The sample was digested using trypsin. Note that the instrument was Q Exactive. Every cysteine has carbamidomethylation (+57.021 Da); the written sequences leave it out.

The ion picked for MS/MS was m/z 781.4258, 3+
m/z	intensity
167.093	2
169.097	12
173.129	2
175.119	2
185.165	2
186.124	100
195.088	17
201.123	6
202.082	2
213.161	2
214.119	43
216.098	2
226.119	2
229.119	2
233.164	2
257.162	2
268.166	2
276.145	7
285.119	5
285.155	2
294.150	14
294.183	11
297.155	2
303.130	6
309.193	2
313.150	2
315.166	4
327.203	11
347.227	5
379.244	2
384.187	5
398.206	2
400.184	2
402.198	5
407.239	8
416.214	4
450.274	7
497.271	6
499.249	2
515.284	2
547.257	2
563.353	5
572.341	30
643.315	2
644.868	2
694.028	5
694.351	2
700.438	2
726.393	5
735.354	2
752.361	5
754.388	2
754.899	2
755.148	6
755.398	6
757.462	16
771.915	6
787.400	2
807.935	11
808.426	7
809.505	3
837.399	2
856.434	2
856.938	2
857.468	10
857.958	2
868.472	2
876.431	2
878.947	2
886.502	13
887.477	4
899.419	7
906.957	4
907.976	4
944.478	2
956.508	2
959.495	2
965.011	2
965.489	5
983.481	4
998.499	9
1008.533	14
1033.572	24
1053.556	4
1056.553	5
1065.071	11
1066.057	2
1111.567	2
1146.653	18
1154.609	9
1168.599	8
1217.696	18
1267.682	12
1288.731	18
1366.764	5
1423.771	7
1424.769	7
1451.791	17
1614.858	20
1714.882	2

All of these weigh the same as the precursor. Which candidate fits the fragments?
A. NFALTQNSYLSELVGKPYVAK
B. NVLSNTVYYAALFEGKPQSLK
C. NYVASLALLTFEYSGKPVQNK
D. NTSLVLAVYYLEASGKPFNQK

B; NVLSNTVYYAALFEGKPQSLK. Matched fragment ions of the b and y series: 1 for A, 20 for B, 1 for C and 6 for D.

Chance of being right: 0.99
Assigned peaks: LS-CO internal (173.13) | VL-CO internal (185.17) | a2 (186.12) | LS internal (201.12) | SN internal (202.08) | VL internal (213.16) | b2 (214.12) | NT internal (216.10) | PQ internal (226.12) | SNT-H2O internal (285.12) | LSN-H2O internal (297.16) | SNT internal (303.13) | b3-H2O (309.19) | PQS internal (313.15) | LSN internal (315.17) | b3 (327.20) | y3 (347.23) | SNTV internal (402.20) | LSNT internal (416.21) | y5 (572.34) | y12(2+) (644.87) | y6 (700.44) | y13(2+) (726.39) | y7 (757.46) | y14(2+) (807.94) | y15(2+) (857.47) | y8 (886.50) | y17-NH3(2+) (956.51) | y17(2+) (965.01) | y18(2+) (1008.53) | y9 (1033.57) | y19-NH3(2+) (1056.55) | y19(2+) (1065.07) | y10 (1146.65) | y11 (1217.70) | y12 (1288.73) | y13 (1451.79) | y14 (1614.86)
Another precursor seems to contribute: HGVITEDFVLGVFK (2+), giving b2 (195.09) | y2 (294.18) | b4 (407.24) | y4 (450.27) | y5 (563.35) | b7 (752.36) | b9 (998.50) | y10 (1154.61) | b11 (1168.60) | y12 (1366.76)